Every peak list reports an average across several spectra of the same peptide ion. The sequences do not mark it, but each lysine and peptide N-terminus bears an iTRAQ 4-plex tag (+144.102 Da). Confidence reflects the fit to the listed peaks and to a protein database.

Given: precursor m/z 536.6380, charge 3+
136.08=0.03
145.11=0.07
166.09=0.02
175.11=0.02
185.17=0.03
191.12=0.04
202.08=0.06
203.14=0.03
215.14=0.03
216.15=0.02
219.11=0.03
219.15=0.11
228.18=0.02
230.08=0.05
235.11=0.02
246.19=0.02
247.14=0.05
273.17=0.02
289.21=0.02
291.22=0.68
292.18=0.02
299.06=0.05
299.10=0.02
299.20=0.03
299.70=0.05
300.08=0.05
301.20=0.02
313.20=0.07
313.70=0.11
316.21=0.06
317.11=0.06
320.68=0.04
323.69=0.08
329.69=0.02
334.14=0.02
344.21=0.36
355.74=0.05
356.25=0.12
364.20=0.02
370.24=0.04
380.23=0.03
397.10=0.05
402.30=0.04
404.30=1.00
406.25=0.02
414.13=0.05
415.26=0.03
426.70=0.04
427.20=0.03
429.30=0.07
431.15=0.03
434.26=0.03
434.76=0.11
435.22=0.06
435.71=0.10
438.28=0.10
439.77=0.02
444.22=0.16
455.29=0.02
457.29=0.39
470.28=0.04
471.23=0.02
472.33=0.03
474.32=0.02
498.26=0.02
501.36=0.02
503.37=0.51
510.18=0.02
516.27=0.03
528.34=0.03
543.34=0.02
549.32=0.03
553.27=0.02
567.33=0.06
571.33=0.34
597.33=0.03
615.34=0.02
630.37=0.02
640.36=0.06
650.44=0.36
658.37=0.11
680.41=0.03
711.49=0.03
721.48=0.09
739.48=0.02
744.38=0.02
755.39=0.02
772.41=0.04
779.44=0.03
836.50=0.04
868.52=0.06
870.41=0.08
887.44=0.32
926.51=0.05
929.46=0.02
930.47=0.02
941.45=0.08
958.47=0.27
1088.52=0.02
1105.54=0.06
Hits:
#1 AGALNSNDAFVLK	99%
Modified residues: only the fixed ones; Chemical formula: C66[13C]6H118N18[15N]2O21; Calculated monoisotopic mass: 1606.8922 Da
Peak identities: 291.22 y1 | 404.30 y2 | 503.37 y3 | 650.44 y4 | 721.48 y5 | 836.50 y6 | 216.15 b1 | 273.17 b2 | 344.21 b3 | 457.29 b4 | 571.33 b5 | 658.37 b6 | 772.41 b7 | 887.44 b8 | 958.47 b9 | 1105.54 b10 | 640.36 b6-H2O | 755.39 b7-NH3 | 870.41 b8-NH3 | 941.45 b9-NH3 | 1088.52 b10-NH3 | 316.21 a3 | 429.30 a4 | 543.34 a5 | 630.37 a6 | 930.47 a9 | 191.12 AF-CO internal | 202.08 NS internal | 219.11 AF internal | 219.15 FV-CO internal | 230.08 ND internal | 247.14 FV internal | 299.10 SND-H2O internal | 317.11 SND internal | 334.14 DAF internal | 431.15 NSND internal | 145.11 cleaved tag

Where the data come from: Species sampled: Plasmodium falciparum. Peptide fragmentation: HCD.